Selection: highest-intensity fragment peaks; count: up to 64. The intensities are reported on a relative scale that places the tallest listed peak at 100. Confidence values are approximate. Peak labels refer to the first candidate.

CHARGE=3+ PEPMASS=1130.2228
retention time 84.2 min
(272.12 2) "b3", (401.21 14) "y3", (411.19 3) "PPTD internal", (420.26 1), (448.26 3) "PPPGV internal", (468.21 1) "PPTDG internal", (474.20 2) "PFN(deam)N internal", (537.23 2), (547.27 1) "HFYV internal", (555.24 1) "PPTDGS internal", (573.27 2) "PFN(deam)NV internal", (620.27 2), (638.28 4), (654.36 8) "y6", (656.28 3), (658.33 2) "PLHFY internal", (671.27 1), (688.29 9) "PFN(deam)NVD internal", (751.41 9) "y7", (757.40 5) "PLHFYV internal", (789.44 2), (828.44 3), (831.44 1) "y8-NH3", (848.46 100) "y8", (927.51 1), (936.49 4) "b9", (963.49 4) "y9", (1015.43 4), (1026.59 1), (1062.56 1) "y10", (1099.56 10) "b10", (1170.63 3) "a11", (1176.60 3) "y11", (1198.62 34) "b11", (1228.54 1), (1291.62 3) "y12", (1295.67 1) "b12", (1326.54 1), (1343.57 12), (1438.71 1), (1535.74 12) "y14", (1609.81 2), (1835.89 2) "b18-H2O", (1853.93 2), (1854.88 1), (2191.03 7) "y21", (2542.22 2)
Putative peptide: GDVVAPLHFYVPPTDGSTPFN(deam)NVDPPPGVPER (95%)
Formula: C155H226N38O48; Monoisotopic mass: 3387.6412 Da; Mass error: +1.6 ppm; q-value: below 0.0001; Source protein: 7alpha-cephem-methoxylase P8 chain (SMACR_02342, A0A8S8ZXA4); Location: 19-50; Species: Sordaria macrospora; Neutral mass: 3387.647 Da

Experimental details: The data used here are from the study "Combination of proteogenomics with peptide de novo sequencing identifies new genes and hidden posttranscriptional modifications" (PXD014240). Species of origin: Sordaria macrospora. Experimental condition: strain: R19027 (wild type); genotype: wild type; genome: PRJNA391581; material: mycelium; time: 7 days; medium: BMM liquid medium; method: trypsin digestion, pH 8. The proteins were cleaved with trypsin.